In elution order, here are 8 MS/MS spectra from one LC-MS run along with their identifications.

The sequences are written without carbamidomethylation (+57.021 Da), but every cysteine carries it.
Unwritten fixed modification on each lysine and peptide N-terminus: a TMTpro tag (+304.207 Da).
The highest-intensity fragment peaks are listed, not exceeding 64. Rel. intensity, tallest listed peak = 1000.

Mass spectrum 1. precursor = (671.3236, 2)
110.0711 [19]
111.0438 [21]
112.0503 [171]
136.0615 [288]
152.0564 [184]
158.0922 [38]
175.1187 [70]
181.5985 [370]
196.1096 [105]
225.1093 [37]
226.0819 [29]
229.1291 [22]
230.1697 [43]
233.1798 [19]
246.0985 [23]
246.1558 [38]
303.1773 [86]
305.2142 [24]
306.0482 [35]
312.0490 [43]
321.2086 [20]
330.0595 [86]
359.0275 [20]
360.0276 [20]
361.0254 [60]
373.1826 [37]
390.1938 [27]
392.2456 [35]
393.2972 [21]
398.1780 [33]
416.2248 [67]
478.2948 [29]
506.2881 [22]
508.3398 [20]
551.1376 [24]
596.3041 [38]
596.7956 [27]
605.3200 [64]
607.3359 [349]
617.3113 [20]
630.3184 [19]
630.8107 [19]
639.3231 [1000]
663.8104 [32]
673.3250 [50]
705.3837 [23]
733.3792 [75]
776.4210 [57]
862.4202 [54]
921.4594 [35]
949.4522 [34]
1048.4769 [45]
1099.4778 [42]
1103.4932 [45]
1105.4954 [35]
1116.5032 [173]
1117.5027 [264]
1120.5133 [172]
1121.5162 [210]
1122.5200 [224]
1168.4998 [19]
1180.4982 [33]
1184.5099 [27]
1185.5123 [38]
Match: GNEQESM(ox)AR
Certainty: strong
Modifications: oxidation on M7
Chemical formula: C46[13C]7H89N15[15N]2O21S
Monoisotopic mass: 1340.6315 Da
Backbone bonds with an ion: 6 of 8
Assignments: 175.1187 y1 | 246.1558 y2 | 605.3200 b3 | 733.3792 b4 | 862.4202 b5 | 949.4522 b6 | 158.0922 y1-NH3 | 229.1291 y2-NH3 | 416.2248 y4-CH4SO | 673.3250 y6-CH4SO | 705.3837 a4 | 921.4594 a6 | 639.3231 precursor-CH4SO++ | 305.2142 cleaved tag

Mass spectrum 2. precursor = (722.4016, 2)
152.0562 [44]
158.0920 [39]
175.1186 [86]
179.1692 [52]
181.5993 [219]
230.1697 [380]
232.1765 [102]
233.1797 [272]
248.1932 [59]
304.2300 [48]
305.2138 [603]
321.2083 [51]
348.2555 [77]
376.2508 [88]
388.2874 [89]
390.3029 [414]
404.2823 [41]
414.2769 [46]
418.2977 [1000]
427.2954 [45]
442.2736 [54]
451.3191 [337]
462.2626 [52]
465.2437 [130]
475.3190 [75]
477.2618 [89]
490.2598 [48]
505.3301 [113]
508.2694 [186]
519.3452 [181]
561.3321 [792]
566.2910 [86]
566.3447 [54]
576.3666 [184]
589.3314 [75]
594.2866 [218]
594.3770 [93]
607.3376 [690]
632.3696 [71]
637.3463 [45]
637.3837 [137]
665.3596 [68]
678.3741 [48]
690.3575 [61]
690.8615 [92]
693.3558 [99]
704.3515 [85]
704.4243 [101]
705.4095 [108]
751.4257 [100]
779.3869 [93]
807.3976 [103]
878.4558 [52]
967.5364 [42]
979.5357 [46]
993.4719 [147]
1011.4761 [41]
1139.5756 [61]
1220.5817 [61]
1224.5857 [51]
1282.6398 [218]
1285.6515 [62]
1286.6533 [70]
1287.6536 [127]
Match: GDSTNVDK
Certainty: strong
Modifications: only the fixed ones
Chemical formula: C48[13C]14H104N12[15N]4O22
Monoisotopic mass: 1442.7862 Da
Backbone bonds with an ion: 4 of 7
Protein: Pantothenate kinase 1 (Pank1, Q8K4K6)
Assignments: 451.3191 y1 | 566.3447 y2 | 967.5364 y6 | 477.2618 b2 | 779.3869 b5 | 878.4558 b6 | 993.4719 b7 | 305.2138 cleaved tag
Apparently also in the isolation window: CEVNGEK/2 at m/z 722.39, with 594.2866 b2 | 637.3837 y3 | 693.3558 b3 | 751.4257 y4 | 807.3976 b4 | 979.5357 y6

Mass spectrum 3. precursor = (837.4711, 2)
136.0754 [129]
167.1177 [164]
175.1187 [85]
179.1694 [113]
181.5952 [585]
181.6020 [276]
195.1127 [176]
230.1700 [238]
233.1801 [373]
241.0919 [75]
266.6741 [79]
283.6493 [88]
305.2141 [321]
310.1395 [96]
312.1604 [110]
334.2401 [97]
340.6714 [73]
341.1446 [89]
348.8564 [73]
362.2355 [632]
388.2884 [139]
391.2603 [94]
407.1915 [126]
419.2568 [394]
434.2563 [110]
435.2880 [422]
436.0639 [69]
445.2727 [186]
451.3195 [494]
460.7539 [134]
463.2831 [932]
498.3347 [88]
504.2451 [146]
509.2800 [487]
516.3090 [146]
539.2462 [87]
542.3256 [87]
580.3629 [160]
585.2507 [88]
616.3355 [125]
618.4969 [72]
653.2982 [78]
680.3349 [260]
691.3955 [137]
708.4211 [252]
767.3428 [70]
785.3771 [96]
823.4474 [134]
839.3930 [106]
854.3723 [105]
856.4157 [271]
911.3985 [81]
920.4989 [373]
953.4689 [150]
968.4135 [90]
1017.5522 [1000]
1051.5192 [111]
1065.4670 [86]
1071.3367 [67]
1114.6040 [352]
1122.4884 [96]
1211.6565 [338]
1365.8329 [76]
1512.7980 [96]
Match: GTPPPPDQEK
Certainty: very strong
Modifications: only the fixed ones
Chemical formula: C62[13C]14H122N14[15N]4O23
Monoisotopic mass: 1672.9281 Da
Backbone bonds with an ion: 9 of 9
Protein: Serine beta-lactamase-like protein LACTB, mitochondrial (Lactb, Q80UJ8)
Assignments: 451.3195 y1 | 580.3629 y2 | 708.4211 y3 | 823.4474 y4 | 920.4989 y5 | 460.7539 y5++ | 1017.5522 y6 | 509.2800 y6++ | 1114.6040 y7 | 1211.6565 y8 | 362.2355 b1 | 463.2831 b2 | 691.3955 y3-NH3 | 445.2727 b2-H2O | 542.3256 b3-H2O | 334.2401 a1 | 435.2880 a2 | 167.1177 internal-PP-CO | 195.1127 internal-PP | 310.1395 internal-PPD | 341.1446 internal-PDQ | 407.1915 internal-PPPD | 504.2451 internal-PPPPD | 305.2141 cleaved tag

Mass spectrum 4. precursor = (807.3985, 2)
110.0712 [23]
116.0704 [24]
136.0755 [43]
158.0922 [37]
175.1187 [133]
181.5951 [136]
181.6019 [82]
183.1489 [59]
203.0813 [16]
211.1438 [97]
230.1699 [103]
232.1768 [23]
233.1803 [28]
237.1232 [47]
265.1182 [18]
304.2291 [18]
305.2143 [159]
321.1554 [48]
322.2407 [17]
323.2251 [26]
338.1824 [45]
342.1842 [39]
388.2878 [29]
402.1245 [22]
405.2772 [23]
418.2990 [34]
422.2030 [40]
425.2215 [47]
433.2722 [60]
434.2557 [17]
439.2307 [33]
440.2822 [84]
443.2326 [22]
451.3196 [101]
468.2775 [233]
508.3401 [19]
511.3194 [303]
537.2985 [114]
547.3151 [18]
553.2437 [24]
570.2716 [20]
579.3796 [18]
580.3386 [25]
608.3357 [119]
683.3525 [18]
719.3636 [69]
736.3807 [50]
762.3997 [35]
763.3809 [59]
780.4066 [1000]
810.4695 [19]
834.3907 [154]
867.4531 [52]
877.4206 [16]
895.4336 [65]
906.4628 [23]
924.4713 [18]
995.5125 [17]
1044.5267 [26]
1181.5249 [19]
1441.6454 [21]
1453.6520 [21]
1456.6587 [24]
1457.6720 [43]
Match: QNGDDPLMTYR
Certainty: very strong
Modifications: only the fixed ones
Chemical formula: C62[13C]7H109N17[15N]2O23S
Monoisotopic mass: 1612.7840 Da
Backbone bonds with an ion: 9 of 10
Protein: Prelamin-A/C (Lmna, P48678)
Assignments: 175.1187 y1 | 338.1824 y2 | 439.2307 y3 | 570.2716 y4 | 683.3525 y5 | 342.1842 y5++ | 780.4066 y6 | 895.4336 y7 | 1181.5249 y10 | 433.2722 b1 | 547.3151 b2 | 719.3636 b4 | 834.3907 b5 | 1044.5267 b7 | 158.0922 y1-NH3 | 321.1554 y2-NH3 | 422.2030 y3-NH3 | 553.2437 y4-NH3 | 762.3997 y6-H2O | 763.3809 y6-NH3 | 877.4206 y7-H2O | 405.2772 a1 | 183.1489 internal-PL-CO | 211.1438 internal-PL | 237.1232 internal-TY-CO | 265.1182 internal-TY | 402.1245 internal-NGDD | 443.2326 internal-PLMT | 136.0755 Imm-Y | 305.2143 cleaved tag

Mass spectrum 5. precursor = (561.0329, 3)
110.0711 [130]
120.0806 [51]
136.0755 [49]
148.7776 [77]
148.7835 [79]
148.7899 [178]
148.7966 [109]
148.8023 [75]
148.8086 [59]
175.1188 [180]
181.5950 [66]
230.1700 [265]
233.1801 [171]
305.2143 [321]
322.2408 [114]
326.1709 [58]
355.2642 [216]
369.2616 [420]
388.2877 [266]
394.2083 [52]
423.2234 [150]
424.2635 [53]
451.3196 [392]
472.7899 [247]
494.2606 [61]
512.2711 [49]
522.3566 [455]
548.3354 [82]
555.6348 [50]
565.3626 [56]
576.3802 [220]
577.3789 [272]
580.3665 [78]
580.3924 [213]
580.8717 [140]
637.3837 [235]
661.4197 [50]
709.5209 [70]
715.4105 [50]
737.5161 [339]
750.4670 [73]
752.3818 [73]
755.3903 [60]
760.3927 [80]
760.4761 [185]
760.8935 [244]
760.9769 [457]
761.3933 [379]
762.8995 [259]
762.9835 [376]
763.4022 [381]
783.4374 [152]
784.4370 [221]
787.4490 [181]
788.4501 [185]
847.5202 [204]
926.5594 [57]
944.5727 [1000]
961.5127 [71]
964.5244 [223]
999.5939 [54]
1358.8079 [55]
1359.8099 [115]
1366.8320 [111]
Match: KPPLDAK
Certainty: very strong
Modifications: only the fixed ones
Chemical formula: C59[13C]21H136N12[15N]6O19
Monoisotopic mass: 1680.0756 Da
Backbone bonds with an ion: 6 of 6
Assignments: 451.3196 y1 | 522.3566 y2 | 637.3837 y3 | 750.4670 y4 | 847.5202 y5 | 424.2635 y5++ | 944.5727 y6 | 472.7899 y6++ | 737.5161 b1 | 369.2616 b1++ | 580.3665 b5++ | 926.5594 y6-H2O | 709.5209 a1 | 326.1709 internal-PLD | 423.2234 internal-PPLD | 494.2606 internal-PPLDA | 305.2143 cleaved tag

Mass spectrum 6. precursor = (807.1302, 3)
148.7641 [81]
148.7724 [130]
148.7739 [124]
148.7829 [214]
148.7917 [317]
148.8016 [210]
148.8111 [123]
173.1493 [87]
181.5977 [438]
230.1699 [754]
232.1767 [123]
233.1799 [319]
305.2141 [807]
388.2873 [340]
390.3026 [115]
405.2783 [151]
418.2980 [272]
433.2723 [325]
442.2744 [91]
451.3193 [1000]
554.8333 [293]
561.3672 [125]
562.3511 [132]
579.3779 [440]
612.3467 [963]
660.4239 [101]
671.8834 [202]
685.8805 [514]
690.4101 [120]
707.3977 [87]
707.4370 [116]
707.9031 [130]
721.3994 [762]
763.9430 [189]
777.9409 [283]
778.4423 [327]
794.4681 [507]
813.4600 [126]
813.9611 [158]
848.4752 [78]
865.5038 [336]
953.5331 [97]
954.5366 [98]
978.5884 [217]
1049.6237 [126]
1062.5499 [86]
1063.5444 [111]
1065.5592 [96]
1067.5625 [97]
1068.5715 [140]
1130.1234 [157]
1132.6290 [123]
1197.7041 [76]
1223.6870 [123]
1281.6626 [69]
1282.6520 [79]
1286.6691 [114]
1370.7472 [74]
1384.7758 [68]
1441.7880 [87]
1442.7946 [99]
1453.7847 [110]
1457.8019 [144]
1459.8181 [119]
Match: QKQDDFALASQQK
Certainty: very strong
Modifications: only the fixed ones
Chemical formula: C88[13C]21H178N22[15N]6O32
Monoisotopic mass: 2418.3689 Da
Backbone bonds with an ion: 10 of 12
Protein: 3-ketoacyl-CoA thiolase A, peroxisomal (Acaa1a, Q921H8)
Assignments: 451.3193 y1 | 579.3779 y2 | 707.4370 y3 | 794.4681 y4 | 865.5038 y5 | 978.5884 y6 | 1049.6237 y7 | 433.2723 b1 | 554.8333 b4++ | 1223.6870 b5 | 612.3467 b5++ | 1370.7472 b6 | 685.8805 b6++ | 1441.7880 b7 | 721.3994 b7++ | 777.9409 b8++ | 813.4600 b9++ | 561.3672 y2-H2O | 562.3511 y2-NH3 | 690.4101 y3-NH3 | 848.4752 y5-NH3 | 405.2783 a1 | 305.2141 cleaved tag | 778.4423 b8++ 13C | 813.9611 b9++ 13C | 1442.7946 b7 13C

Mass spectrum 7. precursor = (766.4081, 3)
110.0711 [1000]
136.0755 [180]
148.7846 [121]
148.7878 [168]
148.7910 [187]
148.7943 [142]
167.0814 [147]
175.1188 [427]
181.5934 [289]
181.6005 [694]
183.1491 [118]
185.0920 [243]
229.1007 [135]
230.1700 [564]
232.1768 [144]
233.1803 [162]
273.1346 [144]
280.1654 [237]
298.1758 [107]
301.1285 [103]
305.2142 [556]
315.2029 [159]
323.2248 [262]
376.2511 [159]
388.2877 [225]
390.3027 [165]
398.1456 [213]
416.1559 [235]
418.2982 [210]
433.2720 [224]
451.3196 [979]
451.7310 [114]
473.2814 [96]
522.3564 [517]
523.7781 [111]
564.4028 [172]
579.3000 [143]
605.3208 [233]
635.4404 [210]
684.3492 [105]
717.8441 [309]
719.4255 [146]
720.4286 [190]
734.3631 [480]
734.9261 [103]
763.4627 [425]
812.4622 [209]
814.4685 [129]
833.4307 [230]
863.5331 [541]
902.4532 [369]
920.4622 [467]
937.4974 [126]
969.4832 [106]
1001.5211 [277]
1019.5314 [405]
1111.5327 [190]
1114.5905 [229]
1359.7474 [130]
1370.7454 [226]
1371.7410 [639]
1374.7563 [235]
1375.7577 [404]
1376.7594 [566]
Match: QGDEVSVHYDPMIAK
Certainty: very strong
Modifications: only the fixed ones
Chemical formula: C89[13C]14H163N21[15N]4O31S
Monoisotopic mass: 2296.2019 Da
Backbone bonds with an ion: 10 of 14
Protein: Methylcrotonoyl-CoA carboxylase subunit alpha, mitochondrial (Mccc1, Q99MR8)
Assignments: 451.3196 y1 | 522.3564 y2 | 635.4404 y3 | 863.5331 y5 | 433.2720 b1 | 605.3208 b3 | 734.3631 b4 | 833.4307 b5 | 920.4622 b6 | 1019.5314 b7 | 717.8441 b10++ | 1359.7474 y9-H2O | 902.4532 b6-H2O | 1001.5211 b7-H2O | 416.1559 internal-HYD | 110.0711 Imm-H | 136.0755 Imm-Y | 305.2142 cleaved tag

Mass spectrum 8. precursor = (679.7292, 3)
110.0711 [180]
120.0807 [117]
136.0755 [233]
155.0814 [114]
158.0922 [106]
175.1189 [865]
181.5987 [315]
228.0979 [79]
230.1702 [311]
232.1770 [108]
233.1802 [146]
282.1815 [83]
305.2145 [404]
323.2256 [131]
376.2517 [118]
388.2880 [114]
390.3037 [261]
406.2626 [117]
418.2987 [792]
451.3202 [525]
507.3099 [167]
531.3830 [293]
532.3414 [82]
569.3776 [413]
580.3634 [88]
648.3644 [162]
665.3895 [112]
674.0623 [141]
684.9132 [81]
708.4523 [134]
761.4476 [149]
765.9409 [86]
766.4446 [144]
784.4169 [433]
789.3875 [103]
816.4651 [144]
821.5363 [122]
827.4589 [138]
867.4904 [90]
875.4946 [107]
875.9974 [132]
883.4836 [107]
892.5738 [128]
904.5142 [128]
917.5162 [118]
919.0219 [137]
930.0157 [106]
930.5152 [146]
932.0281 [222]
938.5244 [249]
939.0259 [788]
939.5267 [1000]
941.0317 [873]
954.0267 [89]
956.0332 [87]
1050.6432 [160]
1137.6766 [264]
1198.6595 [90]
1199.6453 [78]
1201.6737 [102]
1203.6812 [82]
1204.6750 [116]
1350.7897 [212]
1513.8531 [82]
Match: TTYGGVSGTAIRPIALR
Certainty: very strong
Modifications: only the fixed ones
Chemical formula: C84[13C]7H154N24[15N]2O26
Monoisotopic mass: 2036.1703 Da
Backbone bonds with an ion: 7 of 16
Protein: Dihydropyrimidine dehydrogenase [NADP(+)] (Dpyd, Q8CHR6)
Assignments: 175.1189 y1 | 569.3776 y5 | 765.9409 y15++ | 816.4651 y16++ | 406.2626 b1 | 507.3099 b2 | 784.4169 b5 | 883.4836 b6 | 875.4946 b15++ | 932.0281 b16++ | 158.0922 y1-NH3 | 708.4523 y6-NH3 | 821.5363 y7-NH3 | 892.5738 y8-NH3 | 1050.6432 y10-NH3 | 1137.6766 y11-NH3 | 1350.7897 y14-NH3 | 1513.8531 y15-NH3 | 282.1815 internal-PIA | 136.0755 Imm-Y | 305.2145 cleaved tag | 766.4446 y15++ 13C | 875.9974 b15++ 13C

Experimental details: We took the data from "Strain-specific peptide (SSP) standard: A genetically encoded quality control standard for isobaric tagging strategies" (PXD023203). The material is from Mus musculus. Recorded for this sample: material: liver; mixed channels: liver from 8 mouse strains (129S1/SvImJ, A/J, C57BL/6J, CAST/EiJ, NOD/ShiLtJ, NZO/HlLtJ, PWK/PhJ, WSB/EiJ). The protein sample was treated with trypsin for digestion. MS2 spectra: HCD, acquired on Orbitrap Eclipse.